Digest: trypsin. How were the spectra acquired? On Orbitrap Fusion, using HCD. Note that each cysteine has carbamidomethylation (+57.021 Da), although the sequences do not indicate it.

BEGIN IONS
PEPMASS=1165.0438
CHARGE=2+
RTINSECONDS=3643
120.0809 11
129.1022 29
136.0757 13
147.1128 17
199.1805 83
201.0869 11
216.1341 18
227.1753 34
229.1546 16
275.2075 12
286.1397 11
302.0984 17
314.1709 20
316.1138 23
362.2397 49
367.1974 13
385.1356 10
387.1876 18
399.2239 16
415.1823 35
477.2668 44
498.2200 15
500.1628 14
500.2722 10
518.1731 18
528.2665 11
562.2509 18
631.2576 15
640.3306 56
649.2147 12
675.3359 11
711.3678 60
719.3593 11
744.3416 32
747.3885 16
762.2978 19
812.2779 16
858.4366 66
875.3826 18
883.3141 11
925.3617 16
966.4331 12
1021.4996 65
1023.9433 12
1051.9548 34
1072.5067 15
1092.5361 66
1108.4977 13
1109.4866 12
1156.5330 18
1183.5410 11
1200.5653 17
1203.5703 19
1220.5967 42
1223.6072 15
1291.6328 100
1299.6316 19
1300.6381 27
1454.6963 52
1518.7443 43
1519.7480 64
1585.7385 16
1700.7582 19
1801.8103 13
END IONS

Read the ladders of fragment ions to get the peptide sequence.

The precursor ion (m/z 1165.0438, charge 2+) has a neutral mass of 2328.073 Da.

Series: y; read from: C-terminus; start: water plus a proton (19.018):
y1 147.1128: +128.0950 = K
y2 275.2075: +128.0947 = K
y3 362.2397: +87.0322 = S
y4 477.2668: +115.0271 = D
y5 640.3306: +163.0638 = Y
y6 711.3678: +71.0372 = A
y7 858.4366: +147.0688 = F
y8 1021.4996: +163.0630 = Y
y9 1092.5361: +71.0365 = A
y10 1220.5967: +128.0606 = Q
y11 1291.6328: +71.0361 = A
y12 1454.6963: +163.0635 = Y
y13 1585.7385: +131.0422 = M
y14 1700.7582: +115.0197 = D
y15 1801.8103: +101.0521 = T
From the end of the y ladder to the whole peptide (MH+): 527.27 = a gap (residues unknown)

b series read N-terminus first; origin at a proton (1.007):
b2 227.1753: +226.1680 = a gap consistent with L/I + L/I
b4 399.2239: +172.0486 = maybe D + G; order not shown
b5 528.2665: +129.0426 = E
b7 744.3416: +216.0751 = maybe D + T, or E + S; order not shown
b8 875.3826: +131.0410 = M
b10 1109.4866: +234.1040 = maybe A + Y, or F + S, or H + P; order not shown

These steps get as far as <gap 226.1680><gap 172.0486>ETDMYAQAYFAYDSKK, leaving the gaps open.

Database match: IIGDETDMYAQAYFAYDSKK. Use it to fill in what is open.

226.1680 = II (calculated 226.168)
172.0486 = GD (calculated 172.048)
Its calculated mass is 2328.062 Da, and the precursor gives 2328.073.

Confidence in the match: near certain
Fragment ions: 1291.6328 y11 | 199.1805 a2 | 858.4366 y7 | 1092.5361 y9 | 1021.4996 y8 | 711.3678 y6 | 640.3306 y5 | 1454.6963 y12 | 362.2397 y3 | 477.2668 y4 | 1220.5967 y10 | 415.1823 internal IGDE | 227.1753 b2 | 1051.9548 y18²⁺ | 744.3416 b7 | 129.1022 y1-H2O | 1700.7582 y14 | 1203.5703 y10-NH3 | 216.1341 internal SK | 1156.5330 parent-NH3²⁺ | 875.3826 b8 | 147.1128 y1 | 302.0984 internal GDE | 1585.7385 y13 | 399.2239 b4 | 1801.8103 y15 | 136.0757 imm(Y) | 1108.4977 y19²⁺ | 1109.4866 b10 | 275.2075 y2 | 120.0809 imm(F) | 528.2665 b5 | 286.1397 internal IGD | 500.2722 a5